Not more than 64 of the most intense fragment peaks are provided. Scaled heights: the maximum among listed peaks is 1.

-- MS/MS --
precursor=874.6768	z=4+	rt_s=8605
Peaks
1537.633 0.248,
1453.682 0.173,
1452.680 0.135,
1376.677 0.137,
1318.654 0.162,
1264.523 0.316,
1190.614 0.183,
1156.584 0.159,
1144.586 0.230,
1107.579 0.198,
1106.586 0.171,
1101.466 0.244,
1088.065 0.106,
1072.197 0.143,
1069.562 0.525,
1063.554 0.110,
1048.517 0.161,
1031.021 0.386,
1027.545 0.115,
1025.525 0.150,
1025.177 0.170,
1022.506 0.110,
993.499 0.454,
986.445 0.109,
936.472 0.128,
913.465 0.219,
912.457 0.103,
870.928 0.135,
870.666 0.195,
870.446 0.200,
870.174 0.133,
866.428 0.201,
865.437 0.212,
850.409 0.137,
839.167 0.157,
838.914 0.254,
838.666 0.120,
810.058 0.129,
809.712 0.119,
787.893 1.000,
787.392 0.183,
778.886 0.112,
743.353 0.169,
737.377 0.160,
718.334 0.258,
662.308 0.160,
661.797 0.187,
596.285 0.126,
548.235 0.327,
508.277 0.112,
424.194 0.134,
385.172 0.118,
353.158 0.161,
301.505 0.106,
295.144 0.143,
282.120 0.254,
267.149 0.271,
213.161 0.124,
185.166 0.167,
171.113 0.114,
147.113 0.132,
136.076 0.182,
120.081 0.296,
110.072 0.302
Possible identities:
1. SGHAASN[Deamidated]GFAGHINLPDLVQQSHSPAGTPTEALGR, 0.80
Peak annotations:
y11 1069.56
y20^2 1031.02
b12^2 548.24
H immonium 110.07
F immonium 120.08
b15^2 718.33
b3 282.12
y33^4 M+1 838.91
y22^2 1144.59
b14^2 661.80
y31^3 1048.52
b4 353.16
y12 1156.58
y33^4 M+2 839.17
y32^3 1072.20
b5 424.19
parent-H2O^4 870.17
y33^4 838.67
b24^3 809.71
y20-NH3^2 1022.51

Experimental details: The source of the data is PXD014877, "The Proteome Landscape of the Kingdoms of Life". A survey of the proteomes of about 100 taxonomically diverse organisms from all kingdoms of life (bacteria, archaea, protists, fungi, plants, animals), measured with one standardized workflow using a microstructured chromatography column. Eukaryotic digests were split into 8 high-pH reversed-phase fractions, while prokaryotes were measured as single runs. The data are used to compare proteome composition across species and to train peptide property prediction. The digesting enzyme was trypsin. Mass spectrometer: Q Exactive. Fragmentation method: HCD.